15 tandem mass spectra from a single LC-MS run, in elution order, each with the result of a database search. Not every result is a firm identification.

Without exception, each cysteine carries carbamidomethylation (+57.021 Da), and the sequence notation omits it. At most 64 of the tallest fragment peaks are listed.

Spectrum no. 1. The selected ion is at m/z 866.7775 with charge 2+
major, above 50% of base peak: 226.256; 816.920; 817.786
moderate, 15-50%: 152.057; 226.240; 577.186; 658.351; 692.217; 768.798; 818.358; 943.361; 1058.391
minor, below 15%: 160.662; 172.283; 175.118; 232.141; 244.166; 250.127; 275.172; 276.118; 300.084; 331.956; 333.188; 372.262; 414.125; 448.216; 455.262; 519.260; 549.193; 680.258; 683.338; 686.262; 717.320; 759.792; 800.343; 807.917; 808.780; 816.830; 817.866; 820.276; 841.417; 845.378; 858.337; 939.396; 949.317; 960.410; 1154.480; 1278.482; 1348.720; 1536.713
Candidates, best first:
1) DS(ph)DGGYDGAES(ph)PM(ox)QK	0.99
Ion assignments:
275.17: y2
300.08: b3-H3PO4
414.13: b5-H3PO4
455.26: y4-CH4SO
519.26: y4
577.19: b6-H3PO4
686.26: y5
692.22: b7-H3PO4
717.32: y6-H3PO4
817.79: parent-H3PO4²⁺
820.28: b9-H3PO4
845.38: y8-H3PO4
943.36: y8
949.32: b10-H3PO4
960.41: y9-H3PO4
1058.39: y9
1278.48: y11

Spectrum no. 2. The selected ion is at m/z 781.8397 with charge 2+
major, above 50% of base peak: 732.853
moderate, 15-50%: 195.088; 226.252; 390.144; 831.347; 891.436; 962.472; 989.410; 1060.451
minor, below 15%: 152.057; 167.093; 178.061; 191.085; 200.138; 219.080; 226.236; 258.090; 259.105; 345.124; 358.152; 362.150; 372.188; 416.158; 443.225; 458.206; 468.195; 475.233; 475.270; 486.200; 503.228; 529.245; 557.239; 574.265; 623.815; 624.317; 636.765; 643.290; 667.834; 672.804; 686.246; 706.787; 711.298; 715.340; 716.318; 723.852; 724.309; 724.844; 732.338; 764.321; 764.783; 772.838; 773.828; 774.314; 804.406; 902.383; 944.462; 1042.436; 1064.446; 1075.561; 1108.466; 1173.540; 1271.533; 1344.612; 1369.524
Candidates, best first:
1) MSGNLASAGSNS(ph)MKK	0.85
2) MSGNLASAGS(ph)NSMKK	0.15
The peaks do not settle the modification site.
Ion assignments, taking the likeliest candidate:
191.09: a2
219.08: b2
258.09: b3-H2O
259.11: internal SGN
362.15: a4
372.19: internal SGNL
390.14: b4
475.23: a5
475.27: y4-H3PO4
486.20: b5-NH3
503.23: b5
557.24: b6-NH3
574.27: b6
623.82: y13-H3PO4²⁺
624.32: y13-H3PO4²⁺ isotope
643.29: b7-H2O
672.80: y13²⁺
716.32: y14²⁺
732.34: b8
732.85: parent-H3PO4²⁺
772.84: parent-H2O²⁺
774.31: y6
804.41: y8-H3PO4
831.35: y7
891.44: y9-H3PO4
902.38: y8
962.47: y10-H3PO4
989.41: y9
1042.44: y10-H2O
1060.45: y10
1075.56: y11-H3PO4
1173.54: y11
1344.61: y13

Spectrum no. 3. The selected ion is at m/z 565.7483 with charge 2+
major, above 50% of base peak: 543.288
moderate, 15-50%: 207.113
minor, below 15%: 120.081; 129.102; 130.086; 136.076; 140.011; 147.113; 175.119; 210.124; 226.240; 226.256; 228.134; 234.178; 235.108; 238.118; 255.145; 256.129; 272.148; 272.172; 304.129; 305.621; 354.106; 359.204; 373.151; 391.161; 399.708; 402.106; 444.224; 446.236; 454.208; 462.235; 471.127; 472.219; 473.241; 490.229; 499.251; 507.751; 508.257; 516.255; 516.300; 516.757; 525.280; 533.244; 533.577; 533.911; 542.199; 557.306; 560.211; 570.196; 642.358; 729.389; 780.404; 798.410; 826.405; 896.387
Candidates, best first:
1) SFS(ph)SVPSSPR	0.99
Ion assignments:
120.08: imm(F)
175.12: y1
207.11: a2
235.11: b2
255.15: y2-NH3
272.15: y5²⁺
272.17: y2
304.13: b3-H3PO4
354.11: internal S(ph)SV
359.20: y3
391.16: b4-H3PO4
399.71: y8-H3PO4²⁺
402.11: b3
446.24: y4
471.13: b4-H2O
473.24: y9-H3PO4²⁺
490.23: b5-H3PO4
516.76: parent-H3PO4²⁺
525.28: y5-H2O
543.29: y5
570.20: b5-H2O
642.36: y6
729.39: y7
798.41: y8-H3PO4
896.39: y8

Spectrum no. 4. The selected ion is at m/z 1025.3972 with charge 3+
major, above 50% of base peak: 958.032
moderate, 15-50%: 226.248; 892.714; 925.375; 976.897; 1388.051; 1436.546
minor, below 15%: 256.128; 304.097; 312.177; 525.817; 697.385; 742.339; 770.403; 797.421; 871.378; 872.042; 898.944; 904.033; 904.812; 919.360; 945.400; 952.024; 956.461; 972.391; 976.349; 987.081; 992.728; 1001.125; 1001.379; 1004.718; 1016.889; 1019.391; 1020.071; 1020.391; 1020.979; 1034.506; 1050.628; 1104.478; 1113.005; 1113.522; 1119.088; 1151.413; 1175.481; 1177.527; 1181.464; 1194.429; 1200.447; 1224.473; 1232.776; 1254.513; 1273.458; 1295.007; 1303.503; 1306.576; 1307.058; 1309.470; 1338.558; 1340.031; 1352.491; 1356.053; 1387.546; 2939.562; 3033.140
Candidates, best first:
1) TTPASASASYFHTM(ox)S(ph)S(ph)DDEDEKEVHR	0.45
2) TTPASASASYFHT(ph)M(ox)SS(ph)DDEDEKEVHR	0.20
3) TTPASASASYFHT(ph)M(ox)S(ph)SDDEDEKEVHR	0.15
The peaks do not settle the modification site.
Ion assignments, taking the likeliest candidate:
312.18: y2
797.42: y6
958.03: y24³⁺
992.73: parent-H3PO4³⁺
1019.39: parent-H2O³⁺
1020.39: y16-H3PO4²⁺
1194.43: y18²⁺
1224.47: y20-H3PO4²⁺
1254.51: y10-NH3
1273.46: y20²⁺
1303.50: y22-H3PO4²⁺
1352.49: y22²⁺
1387.55: y24-H3PO4²⁺
1388.05: y24-H3PO4²⁺ isotope
1436.55: y24²⁺

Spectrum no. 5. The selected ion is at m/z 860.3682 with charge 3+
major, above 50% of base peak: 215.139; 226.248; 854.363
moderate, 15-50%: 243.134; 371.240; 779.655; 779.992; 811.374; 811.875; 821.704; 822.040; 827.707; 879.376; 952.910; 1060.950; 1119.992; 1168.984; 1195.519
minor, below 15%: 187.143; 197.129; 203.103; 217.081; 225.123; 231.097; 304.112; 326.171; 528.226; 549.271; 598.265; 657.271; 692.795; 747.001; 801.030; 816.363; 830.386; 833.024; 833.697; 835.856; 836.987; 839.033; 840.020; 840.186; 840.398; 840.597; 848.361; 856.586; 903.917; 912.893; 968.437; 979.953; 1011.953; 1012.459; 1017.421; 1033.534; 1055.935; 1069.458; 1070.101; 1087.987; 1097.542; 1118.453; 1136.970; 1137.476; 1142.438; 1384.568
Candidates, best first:
1) EITDSEFSNSHHPQVDM(ox)AS(ph)PVR	0.90
Ion assignments:
197.13: internal PV
215.14: a2
217.08: internal TD
225.12: b2-H2O
243.13: b2
304.11: internal TDS
326.17: b3-H2O
371.24: y3
528.23: b5-H2O
549.27: y10-H3PO4²⁺
598.27: y10²⁺
657.27: b6-H2O
692.80: b12²⁺
779.66: y20³⁺
779.99: y20³⁺ isotope
827.71: parent-H3PO4³⁺
830.39: y15-H3PO4²⁺
835.86: y14²⁺
839.03: parent-CH4SO³⁺
854.36: parent-H2O³⁺
879.38: y15²⁺
903.92: y16-H3PO4²⁺
952.91: y16²⁺
968.44: y17-H3PO4²⁺
1011.95: y18-H3PO4²⁺
1012.46: y18-H3PO4²⁺ isotope
1017.42: y17²⁺
1055.94: b19-H3PO4²⁺
1060.95: y18²⁺
1069.46: y19-H3PO4²⁺
1097.54: y10-H3PO4
1118.45: y19²⁺
1119.99: y20-H3PO4²⁺
1168.98: y20²⁺
1195.52: y10
1384.57: b12

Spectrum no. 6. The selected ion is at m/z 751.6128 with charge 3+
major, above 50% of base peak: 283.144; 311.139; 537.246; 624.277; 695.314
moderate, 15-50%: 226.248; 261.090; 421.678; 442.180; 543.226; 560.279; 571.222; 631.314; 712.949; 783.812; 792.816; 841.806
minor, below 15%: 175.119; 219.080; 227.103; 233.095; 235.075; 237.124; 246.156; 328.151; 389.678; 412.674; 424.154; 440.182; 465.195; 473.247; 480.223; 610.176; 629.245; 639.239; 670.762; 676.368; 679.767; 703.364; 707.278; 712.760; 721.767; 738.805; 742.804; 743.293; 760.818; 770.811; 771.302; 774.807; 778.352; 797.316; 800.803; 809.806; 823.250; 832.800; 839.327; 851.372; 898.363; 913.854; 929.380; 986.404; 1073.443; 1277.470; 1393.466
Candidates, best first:
1) FYMEPETS(ph)DSGSM(ox)ASGSM(ox)AR	0.85
2) FYMEPETSDS(ph)GSM(ox)ASGSM(ox)AR	0.10
The peaks do not settle the modification site.
Ion assignments, taking the likeliest candidate:
175.12: y1
219.08: internal M(ox)A
227.10: internal EP
233.10: internal ME-CO
235.08: internal SM(ox)
246.16: y2
261.09: internal ME
283.14: a2
311.14: b2
328.15: internal PET
389.68: y8-CH4SO²⁺
412.67: y8-H2O²⁺
421.68: y8²⁺
424.15: internal YME
442.18: b3
465.20: y9²⁺
473.25: y5-CH4SO
480.22: y4
537.25: y5
543.23: a4
560.28: y6-CH4SO
571.22: b4
610.18: internal PETS(ph)D
624.28: y6
629.25: y13-H3PO4²⁺
631.31: y7-CH4SO
679.77: y14-H3PO4²⁺
695.31: y7
778.35: y8-CH4SO
792.82: y16-H3PO4²⁺
797.32: b6
809.81: y16-CH4SO²⁺
832.80: y16-H2O²⁺
841.81: y16²⁺
898.36: b7
929.38: y9
986.40: y10
1073.44: y11
1393.47: b12-H2O

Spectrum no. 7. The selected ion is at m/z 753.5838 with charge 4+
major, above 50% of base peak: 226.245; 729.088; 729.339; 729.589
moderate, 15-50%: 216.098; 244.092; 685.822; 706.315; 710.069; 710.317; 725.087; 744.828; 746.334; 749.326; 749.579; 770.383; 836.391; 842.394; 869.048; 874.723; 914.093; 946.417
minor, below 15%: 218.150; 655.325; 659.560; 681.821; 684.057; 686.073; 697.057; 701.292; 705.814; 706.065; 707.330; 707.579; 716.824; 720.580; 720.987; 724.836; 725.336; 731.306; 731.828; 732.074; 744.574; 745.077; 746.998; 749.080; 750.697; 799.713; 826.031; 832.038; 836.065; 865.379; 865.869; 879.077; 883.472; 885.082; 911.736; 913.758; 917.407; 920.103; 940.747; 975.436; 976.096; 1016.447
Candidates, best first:
1) SSSQQEQHEQIY(ph)HQNSHLGSFNFAK	0.45
2) S(ph)SSQQEQHEQIYHQNSHLGSFNFAK	0.10
3) SSSQQEQHEQIYHQNS(ph)HLGSFNFAK	0.10
4) SS(ph)SQQEQHEQIYHQNSHLGSFNFAK	0.10
The peaks do not settle the modification site.
Ion assignments, taking the likeliest candidate:
218.15: y2
244.09: b3-H2O
710.07: y23⁴⁺
710.32: y23⁴⁺ isotope
729.09: parent-H3PO4⁴⁺
729.34: parent-H3PO4⁴⁺ isotope
729.59: parent-H3PO4⁴⁺ 2nd isotope
731.83: y24⁴⁺
732.07: y24⁴⁺ isotope
746.33: y18³⁺
749.08: parent-H2O⁴⁺
749.33: parent-NH3⁴⁺
749.58: parent-NH3⁴⁺ isotope
770.38: y7
832.04: y20³⁺
865.38: y14²⁺
874.72: y21³⁺
883.47: y8
917.41: y22³⁺
946.42: y23³⁺
975.44: y24³⁺

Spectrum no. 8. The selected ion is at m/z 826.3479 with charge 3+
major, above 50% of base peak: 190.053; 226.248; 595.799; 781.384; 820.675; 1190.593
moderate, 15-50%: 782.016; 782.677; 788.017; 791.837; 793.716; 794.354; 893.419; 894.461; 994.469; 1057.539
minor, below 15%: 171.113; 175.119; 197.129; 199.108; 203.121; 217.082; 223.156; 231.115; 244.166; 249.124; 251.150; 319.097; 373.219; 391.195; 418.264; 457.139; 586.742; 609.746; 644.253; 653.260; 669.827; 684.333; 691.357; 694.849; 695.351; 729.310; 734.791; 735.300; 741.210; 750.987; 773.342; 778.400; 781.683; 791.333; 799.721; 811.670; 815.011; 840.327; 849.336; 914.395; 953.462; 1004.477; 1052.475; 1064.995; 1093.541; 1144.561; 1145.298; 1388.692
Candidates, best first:
1) (ac)-M(ox)ESS(ph)PASSSSPTPVTDSSADSLAK	0.65
2) (ac)-M(ox)ES(ph)SPASSSSPTPVTDSSADSLAK	0.10
3) (ac)-M(ox)ESSPASSSS(ph)PTPVTDSSADSLAK	0.05
The peaks do not settle the modification site.
Ion assignments, taking the likeliest candidate:
190.05: b1
319.10: b2
418.26: y4
595.80: y12²⁺
691.36: y7
694.85: y14²⁺
695.35: y14²⁺ isotope
741.21: b6
778.40: y8
820.68: parent-NH3³⁺
893.42: y9
994.47: y10
1093.54: y11
1190.59: y12
1388.69: y14

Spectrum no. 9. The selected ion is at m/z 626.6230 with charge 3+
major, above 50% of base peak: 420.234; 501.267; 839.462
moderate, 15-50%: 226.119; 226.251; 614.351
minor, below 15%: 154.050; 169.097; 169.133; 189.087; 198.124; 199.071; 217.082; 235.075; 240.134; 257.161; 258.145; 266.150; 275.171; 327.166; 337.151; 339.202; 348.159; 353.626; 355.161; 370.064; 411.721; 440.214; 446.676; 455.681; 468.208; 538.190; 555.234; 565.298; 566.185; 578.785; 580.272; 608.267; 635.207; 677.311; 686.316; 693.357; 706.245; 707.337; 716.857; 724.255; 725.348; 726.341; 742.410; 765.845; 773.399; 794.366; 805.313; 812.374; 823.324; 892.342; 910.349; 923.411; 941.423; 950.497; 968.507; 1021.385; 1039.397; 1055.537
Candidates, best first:
1) SDS(ph)PVSAVSEPQLPEQK	0.75
2) S(ph)DSPVSAVSEPQLPEQK	0.25
The peaks do not settle the modification site.
Ion assignments, taking the likeliest candidate:
189.09: internal SE-CO
198.12: internal PQ-CO
199.07: internal SE-H2O
217.08: internal SE
226.12: internal PQ
257.16: y2-H2O
258.15: y2-NH3
275.17: y2
337.15: internal EPQ-H2O
339.20: internal PQL
355.16: internal EPQ
370.06: b3
411.72: y7-NH3²⁺
420.23: y7²⁺
468.21: b5-H3PO4
501.27: y4
538.19: a5
565.30: internal PQLPE
566.19: b5
614.35: y5
635.21: b6-H2O
693.36: internal PQLPEQ
706.25: b7-H2O
724.26: b7
725.35: b8-H3PO4
742.41: y6
805.31: b8-H2O
812.37: b9-H3PO4
823.32: b8
839.46: y7
892.34: b9-H2O
910.35: b9
941.42: b10-H3PO4
950.50: y8-H2O
968.51: y8
1021.39: b10-H2O
1039.40: b10
1055.54: y9

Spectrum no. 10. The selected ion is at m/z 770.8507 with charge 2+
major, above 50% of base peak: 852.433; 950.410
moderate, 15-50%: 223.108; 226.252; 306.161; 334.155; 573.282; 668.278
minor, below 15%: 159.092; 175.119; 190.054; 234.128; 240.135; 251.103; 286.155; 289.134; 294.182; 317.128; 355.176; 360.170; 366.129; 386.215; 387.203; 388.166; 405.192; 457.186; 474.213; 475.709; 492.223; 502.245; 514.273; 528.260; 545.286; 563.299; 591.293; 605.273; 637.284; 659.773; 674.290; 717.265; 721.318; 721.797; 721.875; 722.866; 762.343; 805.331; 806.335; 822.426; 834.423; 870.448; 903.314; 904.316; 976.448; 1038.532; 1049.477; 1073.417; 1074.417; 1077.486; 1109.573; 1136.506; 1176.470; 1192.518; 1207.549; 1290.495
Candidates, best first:
1) WFASVPAS(ph)TQPNR	0.70
2) WFASVPAST(ph)QPNR	0.25
The peaks do not settle the modification site.
Ion assignments, taking the likeliest candidate:
159.09: imm(W)
175.12: y1
306.16: a2
334.16: b2
386.22: y3
405.19: b3
474.21: b4-H2O
475.71: y8²⁺
492.22: b4
514.27: y4
563.30: a5
573.28: b5-H2O
591.29: b5
762.34: parent-NH3²⁺
852.43: y8-H3PO4
950.41: y8
1038.53: y10-H3PO4
1049.48: y9
1109.57: y11-H3PO4
1136.51: y10
1207.55: y11

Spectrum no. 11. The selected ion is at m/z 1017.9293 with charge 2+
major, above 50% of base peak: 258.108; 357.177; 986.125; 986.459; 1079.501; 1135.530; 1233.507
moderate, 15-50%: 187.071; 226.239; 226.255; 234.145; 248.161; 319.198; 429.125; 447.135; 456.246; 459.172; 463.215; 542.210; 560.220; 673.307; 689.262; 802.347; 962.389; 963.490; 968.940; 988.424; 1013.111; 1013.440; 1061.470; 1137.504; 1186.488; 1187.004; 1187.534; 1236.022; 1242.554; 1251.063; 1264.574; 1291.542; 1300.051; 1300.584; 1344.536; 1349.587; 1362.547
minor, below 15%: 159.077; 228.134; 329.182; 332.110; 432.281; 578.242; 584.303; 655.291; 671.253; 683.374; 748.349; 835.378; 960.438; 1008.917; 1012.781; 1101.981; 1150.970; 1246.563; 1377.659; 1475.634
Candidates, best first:
1) IDDDTLEGDVST(ph)M(ox)DLATK	0.50
2) IDDDTLEGDVS(ph)TM(ox)DLATK	0.50
The peaks do not settle the modification site.
Ion assignments, taking the likeliest candidate:
248.16: y2
319.20: y3
332.11: internal DDT
432.28: y4
447.14: internal DDDT
459.17: b4
542.21: b5-H2O
560.22: b5
655.29: b6-H2O
673.31: b6
802.35: b7
962.39: y8
963.49: y9-H3PO4
968.94: parent-H3PO4²⁺
1008.92: parent-H2O²⁺
1135.53: y11-H3PO4
1233.51: y11
1264.57: y12-H3PO4
1344.54: y12-H2O
1362.55: y12
1377.66: y13-H3PO4
1475.63: y13

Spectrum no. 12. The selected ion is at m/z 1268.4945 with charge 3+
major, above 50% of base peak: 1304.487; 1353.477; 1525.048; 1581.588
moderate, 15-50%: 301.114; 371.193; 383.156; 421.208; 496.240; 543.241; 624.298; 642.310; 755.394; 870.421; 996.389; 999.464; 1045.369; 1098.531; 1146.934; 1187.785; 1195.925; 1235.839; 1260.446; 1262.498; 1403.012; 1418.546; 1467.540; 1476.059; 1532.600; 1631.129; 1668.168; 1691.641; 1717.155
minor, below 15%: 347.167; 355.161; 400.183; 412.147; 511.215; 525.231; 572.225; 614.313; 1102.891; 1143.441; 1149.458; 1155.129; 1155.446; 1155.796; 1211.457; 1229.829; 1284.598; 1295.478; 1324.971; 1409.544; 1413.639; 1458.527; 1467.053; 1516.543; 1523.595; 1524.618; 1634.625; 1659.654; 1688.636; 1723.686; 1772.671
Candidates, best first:
1) LEQGDVLDEVGEEGEDGEEEEEEDRQEESS(ph)DGR	0.60
2) LEQGDVLDEVGEEGEDGEEEEEEDRQEES(ph)SDGR	0.40
The peaks do not settle the modification site.
Ion assignments, taking the likeliest candidate:
301.11: internal QGD
347.17: y3
371.19: b3
400.18: internal QGDV
525.23: b5-H2O
543.24: b5
572.23: y9²⁺
614.31: a6
624.30: b6-H2O
642.31: b6
755.39: b7
870.42: b8
996.39: y17-H3PO4²⁺
999.46: b9
1045.37: y17²⁺
1098.53: b10
1102.89: y18²⁺
1143.44: y9
1146.93: y20-H3PO4²⁺
1187.79: y31³⁺
1195.93: y20²⁺
1211.46: y21-H3PO4²⁺
1235.84: parent-H3PO4³⁺
1260.45: y21²⁺
1262.50: parent-H2O³⁺
1284.60: b12
1304.49: y23-H3PO4²⁺
1324.97: y22²⁺
1353.48: y23²⁺
1403.01: y24²⁺
1413.64: b13
1418.55: y25-H3PO4²⁺
1458.53: y25-H2O²⁺
1467.54: y25²⁺
1476.06: y26-H3PO4²⁺
1516.54: y12
1525.05: y26²⁺
1532.60: y27-H3PO4²⁺
1581.59: y27²⁺
1631.13: y28²⁺
1668.17: y30-H3PO4²⁺
1688.64: y29²⁺
1717.16: y30²⁺
1772.67: y31-NH3²⁺

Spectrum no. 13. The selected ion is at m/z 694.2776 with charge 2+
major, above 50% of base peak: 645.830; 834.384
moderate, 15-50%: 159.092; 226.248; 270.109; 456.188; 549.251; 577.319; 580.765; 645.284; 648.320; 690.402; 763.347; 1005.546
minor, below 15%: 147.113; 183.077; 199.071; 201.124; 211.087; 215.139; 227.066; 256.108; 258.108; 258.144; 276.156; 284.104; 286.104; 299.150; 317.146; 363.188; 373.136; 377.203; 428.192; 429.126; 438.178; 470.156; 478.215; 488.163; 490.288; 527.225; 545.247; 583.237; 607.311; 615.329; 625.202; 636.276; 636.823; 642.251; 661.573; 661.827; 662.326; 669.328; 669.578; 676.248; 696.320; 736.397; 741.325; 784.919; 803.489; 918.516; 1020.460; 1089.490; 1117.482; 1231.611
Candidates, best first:
1) (ac)-SAS(ph)WADVADSEK	0.95
Ion assignments:
147.11: y1
159.09: imm(W)
183.08: b2-H2O
258.14: y2-H2O
270.11: b3-H3PO4
276.16: y2
363.19: y3
456.19: b4-H3PO4
478.22: y4
527.23: b5-H3PO4
545.25: y10-H3PO4²⁺
549.25: y5
580.77: y11-H3PO4²⁺
625.20: b5
642.25: b6-H3PO4
645.28: parent-H3PO4²⁺
648.32: y6
741.33: b7-H3PO4
763.35: y7
834.38: y8
1020.46: y9
1089.49: y10-H3PO4

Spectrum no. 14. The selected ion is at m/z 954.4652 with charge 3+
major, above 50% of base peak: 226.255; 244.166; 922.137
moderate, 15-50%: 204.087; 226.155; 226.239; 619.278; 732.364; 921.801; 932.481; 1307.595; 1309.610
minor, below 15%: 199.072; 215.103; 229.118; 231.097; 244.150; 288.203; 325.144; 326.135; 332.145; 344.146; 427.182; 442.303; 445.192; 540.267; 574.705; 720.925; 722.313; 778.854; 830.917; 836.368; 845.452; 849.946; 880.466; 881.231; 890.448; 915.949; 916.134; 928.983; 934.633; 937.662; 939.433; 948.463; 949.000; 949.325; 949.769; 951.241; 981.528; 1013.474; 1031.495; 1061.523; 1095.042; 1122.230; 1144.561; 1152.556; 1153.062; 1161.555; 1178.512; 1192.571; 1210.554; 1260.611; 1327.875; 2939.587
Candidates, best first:
1) (ac)-ATETLDEKTPEVNS(ph)PAKEEIDVVPK	0.90
Ion assignments:
215.10: b2
226.16: y2-H2O
244.17: y2
326.14: b3-H2O
332.15: internal TET
344.15: b3
427.18: b4-H2O
442.30: y4
445.19: b4
540.27: b5-H2O
915.95: y16²⁺
921.80: parent-H3PO4³⁺
922.14: parent-H3PO4³⁺ isotope
948.46: parent-H2O³⁺
981.53: y18-H3PO4²⁺
1013.47: b9-H2O
1031.50: b9
1095.04: y19²⁺
1152.56: y20²⁺
1153.06: y20²⁺ isotope
1161.56: b21-H3PO4²⁺
1309.61: b23²⁺
Probably co-isolated: VAMTHPM(ox)AVTNCNIDMESLISDQNR (3+, m/z 955.10): y5 619.28, y6 732.36, y7 845.45, y8 932.48, y9 1061.52, y10 1192.57, y11 1307.60

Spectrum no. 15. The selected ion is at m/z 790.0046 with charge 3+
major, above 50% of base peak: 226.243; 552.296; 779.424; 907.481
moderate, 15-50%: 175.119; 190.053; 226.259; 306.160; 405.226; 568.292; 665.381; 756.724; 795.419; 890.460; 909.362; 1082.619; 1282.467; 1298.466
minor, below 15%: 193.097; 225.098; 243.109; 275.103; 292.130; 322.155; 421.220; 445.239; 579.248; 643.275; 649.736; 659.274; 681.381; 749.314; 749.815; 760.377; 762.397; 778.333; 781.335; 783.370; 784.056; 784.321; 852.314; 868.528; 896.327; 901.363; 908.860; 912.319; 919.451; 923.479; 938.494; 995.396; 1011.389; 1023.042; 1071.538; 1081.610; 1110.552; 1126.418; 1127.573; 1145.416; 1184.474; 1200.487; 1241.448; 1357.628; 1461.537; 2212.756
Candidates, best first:
1) (ac)-M(ox)ES(ph)PKSNVDDGYQNIFVMR	0.85
2) (ac)-M(ox)ESPKS(ph)NVDDGYQNIFVMR	0.15
The peaks do not settle the modification site.
Ion assignments, taking the likeliest candidate:
175.12: y1
190.05: b1
243.11: internal QN
292.13: internal YQ
306.16: y2
405.23: y3
552.30: y4
649.74: b11²⁺
665.38: y5
762.40: y6-NH3
779.42: y6
784.32: parent-NH3³⁺
852.31: b14²⁺
890.46: y7-NH3
907.48: y7
908.86: b15²⁺
909.36: b15²⁺ isotope
912.32: b7
1011.39: b8
1110.55: y9-NH3
1126.42: b9
1127.57: y9
1200.49: b11-H3PO4
1241.45: b10
1298.47: b11
1357.63: y11
1461.54: b12

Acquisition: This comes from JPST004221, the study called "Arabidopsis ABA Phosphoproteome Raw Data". Sample from Arabidopsis thaliana. Sample details: strain: Col-0; genotype: wild type; material: root; treatment: abscisic acid (ABA); dose: 50 µM; time: 0 min; extract: phosphopeptide enrichment (HAMMOC). Digested with trypsin. Spectra from Q Exactive, fragmentation method HCD.